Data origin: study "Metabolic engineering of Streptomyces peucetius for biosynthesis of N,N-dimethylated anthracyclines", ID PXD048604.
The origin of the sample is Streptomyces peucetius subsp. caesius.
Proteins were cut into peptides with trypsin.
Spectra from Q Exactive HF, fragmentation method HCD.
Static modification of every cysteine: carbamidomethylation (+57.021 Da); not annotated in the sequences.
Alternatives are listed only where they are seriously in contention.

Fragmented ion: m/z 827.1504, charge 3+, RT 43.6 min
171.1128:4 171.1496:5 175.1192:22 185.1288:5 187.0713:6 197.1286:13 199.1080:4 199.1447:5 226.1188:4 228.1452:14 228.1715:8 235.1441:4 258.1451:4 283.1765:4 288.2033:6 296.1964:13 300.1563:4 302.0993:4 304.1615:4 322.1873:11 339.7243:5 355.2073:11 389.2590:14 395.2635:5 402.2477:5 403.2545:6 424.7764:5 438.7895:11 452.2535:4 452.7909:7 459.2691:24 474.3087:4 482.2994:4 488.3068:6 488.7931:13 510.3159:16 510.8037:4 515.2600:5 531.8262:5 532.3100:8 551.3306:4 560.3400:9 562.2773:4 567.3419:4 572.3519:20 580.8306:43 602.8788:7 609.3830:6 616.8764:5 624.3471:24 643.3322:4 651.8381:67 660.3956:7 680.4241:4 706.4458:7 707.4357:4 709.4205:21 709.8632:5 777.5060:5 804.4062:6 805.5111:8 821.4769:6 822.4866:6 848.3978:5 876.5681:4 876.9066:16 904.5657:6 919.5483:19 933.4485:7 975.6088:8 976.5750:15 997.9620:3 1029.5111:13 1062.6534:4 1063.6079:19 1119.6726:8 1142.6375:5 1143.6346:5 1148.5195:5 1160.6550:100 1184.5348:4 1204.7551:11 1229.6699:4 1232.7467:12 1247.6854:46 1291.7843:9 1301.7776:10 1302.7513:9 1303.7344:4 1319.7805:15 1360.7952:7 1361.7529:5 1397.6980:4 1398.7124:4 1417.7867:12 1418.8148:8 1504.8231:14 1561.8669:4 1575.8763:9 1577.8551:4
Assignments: [(171.1128, "VA internal"), (171.1496, "VV-CO internal"), (175.1192, "y1"), (197.1286, "PV internal"), (199.1447, "VV internal"), (226.1188, "APG internal"), (228.1452, "b2"), (258.1451, "VAS internal"), (283.1765, "PGK internal"), (288.2033, "y2"), (296.1964, "PVV internal"), (355.2073, "y6++"), (395.2635, "PVVV internal"), (402.2477, "y3"), (403.2545, "b8++"), (452.2535, "PSGPI internal"), (452.7909, "b9++"), (459.2691, "y4"), (488.3068, "b10++"), (488.7931, "y9++"), (510.3159, "b5"), (531.8262, "b11++"), (532.3100, "y10++"), (551.3306, "b12-H2O++"), (560.3400, "b12++"), (572.3519, "y5"), (580.8306, "y11++"), (616.8764, "b13++"), (624.3471, "y12++"), (660.3956, "b14++"), (706.4458, "b7"), (709.4205, "y6"), (777.5060, "a8"), (805.5111, "b8"), (821.4769, "precursor-NH3+++"), (822.4866, "y7"), (904.5657, "b9"), (919.5483, "y8"), (975.6088, "b10"), (976.5750, "y9"), (1062.6534, "b11"), (1063.6079, "y10"), (1119.6726, "b12"), (1142.6375, "y11-H2O"), (1143.6346, "y11-NH3"), (1160.6550, "y11"), (1204.7551, "a13"), (1229.6699, "y12-H2O"), (1232.7467, "b13"), (1247.6854, "y12"), (1291.7843, "a14"), (1301.7776, "b14-H2O"), (1302.7513, "b14-NH3"), (1319.7805, "b14"), (1360.7952, "y13"), (1417.7867, "y14"), (1504.8231, "y15"), (1575.8763, "y16")]
ID: RAPGKPVVVASGLSPSGPIHLGNLR
Confidence: 99%
Modifications: none
Elemental formula: C110H187N35O30
Mass error: +4.5 ppm
Explained intensity: 71%
Cleavages seen: 20 of 24
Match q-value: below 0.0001
Source protein: Lysine--tRNA ligase (lysS, A0ABY6I9K9)
Residues: 28-52
Species: Streptomyces peucetius
Observed mass: 2478.429 Da